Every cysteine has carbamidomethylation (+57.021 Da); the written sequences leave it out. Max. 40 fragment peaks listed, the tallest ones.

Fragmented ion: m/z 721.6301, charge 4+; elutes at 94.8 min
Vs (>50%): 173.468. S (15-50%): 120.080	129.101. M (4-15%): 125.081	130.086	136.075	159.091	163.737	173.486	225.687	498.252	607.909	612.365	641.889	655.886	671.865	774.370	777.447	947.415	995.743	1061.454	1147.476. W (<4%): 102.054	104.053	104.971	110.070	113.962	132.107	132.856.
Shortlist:
  KQEIIKVTEQLIEAISNGDFESYTK: 60%
Precursor neutral mass: 2882.491 Da
Fragment ions: 102.054 [immonium E], 120.080 [b2-18(2+)], 129.101 [y1-18], 130.086 [y1-17], 136.075 [immonium Y], 498.252 [y4], 612.365 [b5], 655.886 [b11(2+)], 774.370 [y6], 1147.476 [y10]

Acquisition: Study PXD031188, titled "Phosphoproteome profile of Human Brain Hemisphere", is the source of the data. The sample under study is from Homo sapiens. The sample: material: brain, frontal cortex; hemisphere: left; extract: TiO2 phosphopeptide enrichment. Proteins were proteolysed with trypsin. Setup: Orbitrap Fusion, HCD.